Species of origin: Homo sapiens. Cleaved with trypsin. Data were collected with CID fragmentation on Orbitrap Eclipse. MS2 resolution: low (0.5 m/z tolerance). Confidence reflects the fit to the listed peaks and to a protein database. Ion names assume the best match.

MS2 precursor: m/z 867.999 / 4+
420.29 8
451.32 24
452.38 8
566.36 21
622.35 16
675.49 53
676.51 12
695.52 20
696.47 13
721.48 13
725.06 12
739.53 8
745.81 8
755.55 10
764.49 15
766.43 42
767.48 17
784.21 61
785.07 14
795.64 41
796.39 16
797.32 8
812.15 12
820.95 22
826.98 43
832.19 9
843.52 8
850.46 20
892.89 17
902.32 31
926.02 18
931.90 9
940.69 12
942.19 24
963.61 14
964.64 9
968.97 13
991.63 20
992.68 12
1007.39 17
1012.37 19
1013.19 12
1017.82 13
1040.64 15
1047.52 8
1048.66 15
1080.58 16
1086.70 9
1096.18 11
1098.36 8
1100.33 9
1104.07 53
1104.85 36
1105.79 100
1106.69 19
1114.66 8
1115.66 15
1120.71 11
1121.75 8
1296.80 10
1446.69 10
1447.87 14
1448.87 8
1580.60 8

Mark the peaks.
451.32: y1 +K(+304.21); 566.36: y2 +D; 695.52: y3 +E; 766.43: y4 +A; 1120.71: y7 +QIL; 675.49: y9²⁺ +ND; 1446.69: y10 +P; 420.29: b1 +(+304.21)-D; 739.53: b7²⁺; 1012.37: b9²⁺ +LK(+304.21); 745.81: b11³⁺ +PN; 784.21: b12³⁺ +D; 902.32: b15³⁺ +QIL; 452.38: y1 isotope

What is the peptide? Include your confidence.
(+304.21)-DFLDK(+304.21)YSLK(+304.21)PNDQILAEDK(+304.21)
P(correct): 0.99
Other candidates: none in contention

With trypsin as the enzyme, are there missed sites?
Missed sites: 1, after K5.

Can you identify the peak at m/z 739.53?
Peak at m/z 739.53, assigned b7²⁺: the first 7 residues (DFLDKYS), charge 2+.

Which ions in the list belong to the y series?
y1, y2, y3, y4, y7, y9 and y10.

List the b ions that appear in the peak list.
b1, b7, b9, b11, b12 and b15.